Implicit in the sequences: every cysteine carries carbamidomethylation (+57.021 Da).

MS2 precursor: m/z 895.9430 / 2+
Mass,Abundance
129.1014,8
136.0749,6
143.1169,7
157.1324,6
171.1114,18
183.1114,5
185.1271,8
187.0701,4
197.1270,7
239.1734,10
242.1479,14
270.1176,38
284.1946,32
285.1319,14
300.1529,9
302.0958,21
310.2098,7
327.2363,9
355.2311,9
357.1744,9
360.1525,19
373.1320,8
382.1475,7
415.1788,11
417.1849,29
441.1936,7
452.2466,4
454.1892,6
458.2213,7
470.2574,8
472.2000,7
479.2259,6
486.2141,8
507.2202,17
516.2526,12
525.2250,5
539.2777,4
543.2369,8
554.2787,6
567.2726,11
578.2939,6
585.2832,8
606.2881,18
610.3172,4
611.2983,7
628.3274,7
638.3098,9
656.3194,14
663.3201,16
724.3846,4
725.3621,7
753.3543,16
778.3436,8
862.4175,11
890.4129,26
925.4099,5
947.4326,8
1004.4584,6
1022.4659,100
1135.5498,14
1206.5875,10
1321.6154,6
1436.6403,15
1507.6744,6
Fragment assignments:
ion	m/z
y3 +HGG	270.1176
y4 +F	417.1849
y5 +V	516.2526
y6 +F	663.3201
y7 +D	778.3436
y8 +F	925.4099
y9 +P	1022.4659
y10 +L	1135.5498
y11 +A	1206.5875
y12 +D	1321.6154
y13 +D	1436.6403
y14 +A	1507.6744
b2 +LG	171.1114
b3 +L	284.1946
b4 +A	355.2311
b5 +D	470.2574
b6 +D	585.2832
b7 +A	656.3194
y9-H2O	1004.4584
b5-H2O	452.2466
b6-H2O	567.2726
b7-H2O	638.3098
a2	143.1169
a4	327.2363
a7	628.3274
int LA-CO	157.1324
int LA	185.1271
int AD	187.0701
int GLA	242.1479
int FH	285.1319
int LAD	300.1529
int ADD	302.0958
int GLAD	357.1744
int PFD	360.1525
int ADDA	373.1320
int LADD	415.1788
int PFDF	507.2202
int PFDFV	606.2881
int PFDFVF	753.3543
Proposed peptides:
1. LGLADDALPFDFVFHGG | 99%
PTMs: none
Molecular formula: C85H119N19O24
Precursor mass error: +2.2 ppm
Explained intensity: 75%
Specificity: one end was not made by the enzyme
Residues whose order the peaks leave open: L1-G2, H15-G17

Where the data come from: Palaeoproteomic analysis of dental calculus from premodern commoners buried in an urban cemetery, used to identify dietary proteins and assess the accessibility of food items. Calculus from each individual was extracted separately, and EDTA and pellet fractions were analysed by LC-MS/MS alongside bone collagen stable isotope analysis. Sample conditions: organism: Homo sapiens; material: dental calculus (archaeological). The proteins underwent trypsin digestion. Acquired on Q Exactive Plus with HCD.